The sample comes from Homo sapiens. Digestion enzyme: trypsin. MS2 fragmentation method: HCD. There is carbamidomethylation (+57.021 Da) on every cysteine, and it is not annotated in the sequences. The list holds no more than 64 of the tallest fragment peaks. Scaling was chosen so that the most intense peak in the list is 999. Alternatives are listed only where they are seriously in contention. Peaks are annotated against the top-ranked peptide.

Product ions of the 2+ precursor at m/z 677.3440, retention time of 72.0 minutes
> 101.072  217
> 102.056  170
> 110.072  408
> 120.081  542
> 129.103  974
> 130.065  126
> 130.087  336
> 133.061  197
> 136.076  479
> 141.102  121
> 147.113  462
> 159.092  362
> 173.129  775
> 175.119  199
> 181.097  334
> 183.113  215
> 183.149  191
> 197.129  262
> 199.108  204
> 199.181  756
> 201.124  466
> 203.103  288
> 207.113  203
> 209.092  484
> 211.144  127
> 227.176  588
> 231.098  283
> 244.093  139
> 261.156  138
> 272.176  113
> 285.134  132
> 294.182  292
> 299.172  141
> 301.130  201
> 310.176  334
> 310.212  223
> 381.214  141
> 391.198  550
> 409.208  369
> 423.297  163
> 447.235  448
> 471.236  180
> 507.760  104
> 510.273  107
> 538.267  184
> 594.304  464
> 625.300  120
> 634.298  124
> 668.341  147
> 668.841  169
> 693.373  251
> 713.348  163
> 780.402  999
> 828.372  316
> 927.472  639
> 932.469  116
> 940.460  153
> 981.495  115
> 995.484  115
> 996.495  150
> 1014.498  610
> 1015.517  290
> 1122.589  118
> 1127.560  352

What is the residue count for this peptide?
Peptide length = 11 residues.

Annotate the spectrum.
147.113: y1
310.176: y2
447.235: y3
594.304: y4
693.373: y5
780.402: y6
927.472: y7
1014.498: y8
507.760: y8 2+
129.103: y1-H2O
130.087: y1-NH3
996.495: y8-H2O
209.092: b2-H2O
409.208: b4-H2O
102.056: a1
199.108: a2
668.341: prec-H2O 2+
173.129: internal LS-CO
183.113: internal LS-H2O
183.149: internal PL-CO
201.124: internal LS
211.144: internal PL
285.134: internal FH
301.130: internal HY
471.236: internal SVFH
110.072: immonium H
120.081: immonium F
136.076: immonium Y
668.841: prec-H2O 2+ M+1

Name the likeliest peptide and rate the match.
EPLSFSVFHYK (99%)